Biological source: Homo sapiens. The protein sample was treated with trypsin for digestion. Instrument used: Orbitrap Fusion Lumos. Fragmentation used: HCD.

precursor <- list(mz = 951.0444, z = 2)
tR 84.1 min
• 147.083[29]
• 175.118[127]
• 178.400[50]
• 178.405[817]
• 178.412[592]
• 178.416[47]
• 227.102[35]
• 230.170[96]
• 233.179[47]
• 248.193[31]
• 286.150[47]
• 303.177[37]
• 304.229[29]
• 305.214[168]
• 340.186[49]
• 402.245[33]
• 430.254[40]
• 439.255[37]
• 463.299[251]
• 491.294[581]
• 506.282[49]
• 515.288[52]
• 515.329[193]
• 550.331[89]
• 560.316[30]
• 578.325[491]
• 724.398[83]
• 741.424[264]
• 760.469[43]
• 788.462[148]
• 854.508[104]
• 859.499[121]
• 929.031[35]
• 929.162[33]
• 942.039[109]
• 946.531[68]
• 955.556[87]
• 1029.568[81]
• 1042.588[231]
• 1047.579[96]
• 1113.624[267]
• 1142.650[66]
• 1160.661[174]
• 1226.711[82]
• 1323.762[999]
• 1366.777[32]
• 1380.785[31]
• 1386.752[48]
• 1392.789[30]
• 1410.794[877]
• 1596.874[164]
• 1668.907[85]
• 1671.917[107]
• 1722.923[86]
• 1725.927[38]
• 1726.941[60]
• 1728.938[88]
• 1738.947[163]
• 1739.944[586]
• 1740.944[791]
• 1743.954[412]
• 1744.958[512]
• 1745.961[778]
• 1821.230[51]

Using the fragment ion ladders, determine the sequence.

Neutral precursor mass: 1900.074 Da, from m/z 951.0444 at charge 2+.

y series | from C-terminus | start H2O + H+ (19.018):
y1 175.118: +156.100 = R
y2 303.177: +128.059 = Q
y3 402.245: +99.068 = V
y4 515.329: +113.084 = L/I
y6 741.424: +226.095 = a gap consistent with E + P
y7 854.508: +113.084 = L/I
y8 955.556: +101.048 = T
y9 1042.588: +87.032 = S
y10 1113.624: +71.036 = A
y11 1226.711: +113.087 = L/I
y12 1323.762: +97.051 = P
y13 1410.794: +87.032 = S
Remainder from the last y ion to MH+: 490.29 = W with the terminal +304.21

b ions read from the N-terminal end; the starting point is a proton (1.007):
b1 491.294: +490.287 = W with the terminal +304.21
b2 578.325: +87.031 = S
b4 788.462: +210.137 = a gap consistent with L/I + P
b5 859.499: +71.037 = A
b6 946.531: +87.032 = S
b7 1047.579: +101.048 = T
b8 1160.661: +113.082 = L/I
b10 1386.752: +226.091 = a gap consistent with E + P

Partial sequence: (+304.21)-WSPLASTL{226.091}LVQR. Mass does not tell L from I, so L stands for either.

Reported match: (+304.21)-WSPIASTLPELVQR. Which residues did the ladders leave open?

- PE: calculated 226.095, observed 226.091
Its calculated mass is 1900.074 Da, and the precursor gives 1900.074.

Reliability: very high, 99%
Explained peaks:
ion	m/z
y1	175.118
internal PE	227.102
y2-NH3	286.150
y2	303.177
tag ion	305.214
internal LPE	340.186
y3	402.245
internal PELV	439.255
a1	463.299
b1	491.294
y4	515.329
a2	550.331
b2-H2O	560.316
b2	578.325
y6-NH3	724.398
y6	741.424
a4	760.469
b4	788.462
y7	854.508
b5	859.499
precursor-H2O^2+	942.039
b6	946.531
y8	955.556
b7-H2O	1029.568
y9	1042.588
b7	1047.579
y10	1113.624
b8-H2O	1142.650
b8	1160.661
y11	1226.711
y12	1323.762
b10	1386.752
y13-H2O	1392.789
y13	1410.794